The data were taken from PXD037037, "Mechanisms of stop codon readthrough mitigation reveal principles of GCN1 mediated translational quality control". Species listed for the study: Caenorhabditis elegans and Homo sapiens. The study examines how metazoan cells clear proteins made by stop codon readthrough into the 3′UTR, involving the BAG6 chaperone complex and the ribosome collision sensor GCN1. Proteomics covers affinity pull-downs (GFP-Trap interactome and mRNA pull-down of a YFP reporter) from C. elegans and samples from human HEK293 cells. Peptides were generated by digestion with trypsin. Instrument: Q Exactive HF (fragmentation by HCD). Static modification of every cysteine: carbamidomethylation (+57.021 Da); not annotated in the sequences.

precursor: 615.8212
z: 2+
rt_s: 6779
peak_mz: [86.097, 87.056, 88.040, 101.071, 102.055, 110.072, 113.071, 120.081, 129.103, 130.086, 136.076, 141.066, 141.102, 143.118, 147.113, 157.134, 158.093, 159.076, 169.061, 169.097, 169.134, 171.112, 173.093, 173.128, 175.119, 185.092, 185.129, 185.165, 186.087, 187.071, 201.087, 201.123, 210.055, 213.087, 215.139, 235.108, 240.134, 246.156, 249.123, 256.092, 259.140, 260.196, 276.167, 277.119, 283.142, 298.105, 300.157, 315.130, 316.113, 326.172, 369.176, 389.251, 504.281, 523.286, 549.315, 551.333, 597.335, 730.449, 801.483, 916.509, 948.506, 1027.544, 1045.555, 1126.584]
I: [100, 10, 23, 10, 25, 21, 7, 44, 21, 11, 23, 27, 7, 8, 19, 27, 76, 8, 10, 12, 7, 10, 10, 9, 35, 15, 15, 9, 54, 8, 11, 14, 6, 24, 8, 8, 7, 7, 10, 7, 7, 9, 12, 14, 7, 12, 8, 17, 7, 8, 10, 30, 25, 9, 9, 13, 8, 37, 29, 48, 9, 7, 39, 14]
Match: NAEDALLDITR
Estimated confidence: 0.99
Theoretical neutral mass: 1229.6252 Da; Precursor error: +2.2 ppm; Share of listed intensity explained: 61%; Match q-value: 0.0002; From protein: Nuclear anchorage protein 1 (anc-1, Q9N4M4); Species: Caenorhabditis elegans; Precursor neutral mass: 1229.628 Da; Residues the ladder does not order: N1-A2
Interpreted peaks: 86.097 = imm. L/I | 158.093 = a2 | 186.087 = b2 | 916.509 = y8 | 1045.555 = y9 | 730.449 = y6 | 175.119 = y1 | 389.251 = y3 | 801.483 = y7 | 157.134 = internal AL-CO | 102.055 = imm. E | 504.281 = y4 | 88.040 = imm. D | 315.130 = b3 | 185.129 = internal AL | 298.105 = b3-NH3 | 276.167 = y2 | 201.087 = internal AE | 173.093 = internal AE-CO | 87.056 = a1 | 169.061 = b2-NH3 | 523.286 = y9(2+) | 215.139 = internal IT | 300.157 = internal DAL | 187.071 = internal DA | 159.076 = internal DA-CO | 316.113 = internal AED | 1027.544 = y9-H2O | 259.140 = y2-NH3